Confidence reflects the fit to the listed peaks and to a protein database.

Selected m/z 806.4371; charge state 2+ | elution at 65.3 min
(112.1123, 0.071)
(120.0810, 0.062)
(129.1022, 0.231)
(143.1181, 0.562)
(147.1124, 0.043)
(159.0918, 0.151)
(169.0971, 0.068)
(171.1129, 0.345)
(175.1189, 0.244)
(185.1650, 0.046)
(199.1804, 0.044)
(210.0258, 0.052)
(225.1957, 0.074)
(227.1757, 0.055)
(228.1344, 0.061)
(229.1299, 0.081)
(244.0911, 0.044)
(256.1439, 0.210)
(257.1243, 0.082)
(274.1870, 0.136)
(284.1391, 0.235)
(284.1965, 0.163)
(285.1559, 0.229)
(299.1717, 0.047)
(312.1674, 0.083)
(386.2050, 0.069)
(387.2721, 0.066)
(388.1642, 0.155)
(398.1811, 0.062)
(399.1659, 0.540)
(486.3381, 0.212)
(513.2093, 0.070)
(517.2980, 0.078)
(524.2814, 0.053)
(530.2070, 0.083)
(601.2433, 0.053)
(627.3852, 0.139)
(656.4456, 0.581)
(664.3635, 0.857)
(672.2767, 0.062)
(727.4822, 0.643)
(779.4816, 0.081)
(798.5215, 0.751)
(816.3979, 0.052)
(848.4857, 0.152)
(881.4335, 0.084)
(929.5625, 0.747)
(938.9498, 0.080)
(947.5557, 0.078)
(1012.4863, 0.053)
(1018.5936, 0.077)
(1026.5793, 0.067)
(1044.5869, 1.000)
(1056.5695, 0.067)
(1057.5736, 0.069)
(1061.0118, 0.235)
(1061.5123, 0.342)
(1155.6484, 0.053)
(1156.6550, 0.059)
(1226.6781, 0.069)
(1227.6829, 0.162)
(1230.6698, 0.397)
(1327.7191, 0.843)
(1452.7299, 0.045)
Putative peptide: GINPWDMAAGIVIVR, probability 99%
Formula: C73H118N20O19S; Monoisotopic mass: 1610.8603 Da; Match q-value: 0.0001; From protein: Inositol-1-monophosphatase (suhB, P74158); Protein's organism: Synechocystis sp.; Stretches of unproven order: G1-I2, G10-I11
Ions assigned: 175.1189 -> y1, 274.1870 -> y2, 387.2721 -> y3, 486.3381 -> y4, 656.4456 -> y6, 727.4822 -> y7, 798.5215 -> y8, 929.5625 -> y9, 1044.5869 -> y10, 1230.6698 -> y11, 1327.7191 -> y12, 664.3635 -> y12^2, 171.1129 -> b2, 285.1559 -> b3, 1026.5793 -> y10-H2O, 143.1181 -> a2, 228.1344 -> IN internal, 256.1439 -> PW-CO internal, 284.1391 -> PW internal, 398.1811 -> NPW internal, 399.1659 -> PWD internal, 513.2093 -> NPWD internal, 530.2070 -> PWDM internal, 601.2433 -> PWDMA internal, 672.2767 -> PWDMAA internal, 159.0918 -> imm(W)
Probable co-eluting peptide: AGGAMPAVLNAANEQAVALFLQEK, charge 3, m/z 805.09; its peaks: 147.1124 -> y1, 257.1243 -> b4, 388.1642 -> b5, 517.2980 -> y4, 848.4857 -> y7, 947.5557 -> y8, 1018.5936 -> y9

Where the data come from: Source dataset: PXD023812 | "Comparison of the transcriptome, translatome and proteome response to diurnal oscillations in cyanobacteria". Species: Synechocystis sp. PCC 6803 substr. GT-I. Sample details: strain: PCC 6803 substrain GT-I; material: cells; medium: BG-11; setting: turbidostat photobioreactor, artificial day-night light regime, 7% CO2. The proteins underwent trypsin digestion. Instrument: Q Exactive HF; fragmentation: HCD.